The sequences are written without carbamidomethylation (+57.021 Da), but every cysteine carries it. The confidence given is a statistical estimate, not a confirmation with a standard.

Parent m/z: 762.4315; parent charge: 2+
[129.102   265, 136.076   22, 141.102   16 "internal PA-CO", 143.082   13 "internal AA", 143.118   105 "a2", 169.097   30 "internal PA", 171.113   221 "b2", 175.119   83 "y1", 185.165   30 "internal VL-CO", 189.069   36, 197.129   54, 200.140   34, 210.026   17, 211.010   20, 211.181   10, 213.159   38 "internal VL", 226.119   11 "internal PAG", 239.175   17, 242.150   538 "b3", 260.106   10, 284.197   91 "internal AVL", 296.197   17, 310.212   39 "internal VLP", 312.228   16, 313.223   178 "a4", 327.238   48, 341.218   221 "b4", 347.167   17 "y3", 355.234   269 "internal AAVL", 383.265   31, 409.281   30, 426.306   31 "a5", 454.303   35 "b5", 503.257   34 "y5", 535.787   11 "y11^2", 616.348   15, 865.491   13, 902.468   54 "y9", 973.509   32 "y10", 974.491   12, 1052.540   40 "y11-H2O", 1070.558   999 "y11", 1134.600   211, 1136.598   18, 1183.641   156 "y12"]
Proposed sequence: VAAVLPAGTQLGVGDR
Confidence: secure
Not ruled out: none
Mods: none
Chemical formula: C66H114N20O21
Calculated mass: 1522.8467 Da
Error: +1.1 ppm
Matched intensity: 79%
Source protein: Inner membrane protein-like (Synpcc7942_1617, Q31MS2)
Residues: 163-178

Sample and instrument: Species: Synechococcus elongatus PCC 7942 = FACHB-805. Experimental condition: strain: PCC 7942; material: cells; genotype: sucrose export strain (CscB-SPS); extract: streptavidin-enriched biotinylated proteins; comparison: CikB-APEX2 bait versus parent strain without fusion. Protease: trypsin. Analysis was carried out on Q Exactive. Processing: isotope clusters collapsed and converted to charge 1; other peaks left as measured.